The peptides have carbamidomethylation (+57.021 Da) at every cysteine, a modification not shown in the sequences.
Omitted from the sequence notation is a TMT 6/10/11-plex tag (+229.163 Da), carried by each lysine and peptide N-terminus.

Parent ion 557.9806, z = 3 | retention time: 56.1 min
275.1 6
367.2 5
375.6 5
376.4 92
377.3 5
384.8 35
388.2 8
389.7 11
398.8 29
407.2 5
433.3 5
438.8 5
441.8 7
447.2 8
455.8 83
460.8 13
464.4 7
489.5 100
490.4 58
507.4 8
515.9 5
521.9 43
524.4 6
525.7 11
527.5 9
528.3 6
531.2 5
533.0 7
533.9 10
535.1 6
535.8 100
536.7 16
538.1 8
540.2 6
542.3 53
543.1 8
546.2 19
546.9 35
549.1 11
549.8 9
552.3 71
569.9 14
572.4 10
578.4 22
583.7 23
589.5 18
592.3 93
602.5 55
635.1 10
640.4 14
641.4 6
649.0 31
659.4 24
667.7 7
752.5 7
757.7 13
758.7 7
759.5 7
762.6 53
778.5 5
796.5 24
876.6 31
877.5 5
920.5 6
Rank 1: DLNSHNCLIK
Posterior probability: 99%
PTMs: only the fixed ones
Molecular formula: C66[13C]8H124N18[15N]2O21S
Calculated mass: 1670.9180 Da
Mass error: +1.2 ppm
Bonds covered: 7 of 9
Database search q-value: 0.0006
Measured neutral mass: 1670.920 Da
Stretches of unproven order: D1-N3
Ion assignments:
* 489.5 = y(2)
* 535.8 = b(7) 2+
* 592.3 = b(8) 2+
* 376.4 = y(1)
* 455.8 = b(6) 2+
* 552.3 = prec-H2O 3+
* 602.5 = y(3)
* 762.6 = y(4)
* 649.0 = b(9) 2+
* 876.6 = y(5)
* 398.8 = b(5) 2+
* 796.5 = b(5)
* 659.4 = b(4)
* 389.7 = b(5)-H2O 2+
* 572.4 = b(3)
* 507.4 = y(6) 2+
* 438.8 = y(5) 2+
* 877.5 = y(5) 13C
* 778.5 = b(5)-H2O
* 377.3 = y(1) 13C

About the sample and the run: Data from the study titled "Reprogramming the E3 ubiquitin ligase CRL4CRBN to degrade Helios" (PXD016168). Sample organism: Homo sapiens. Sample conditions: run type: fraction series; strain: Jurkat; material: cells; health: T-cell acute lymphoblastic leukemia cell line; time: 4 hours; tmt channels: vehicle (DMSO) x3, ALV1 1 µM, ALV2 1 µM; fraction: 13. Enzyme used for proteolysis: trypsin. Peptides were fragmented with CID and the spectra were recorded on Orbitrap Fusion Lumos. MS2 resolution: low (0.5 m/z tolerance).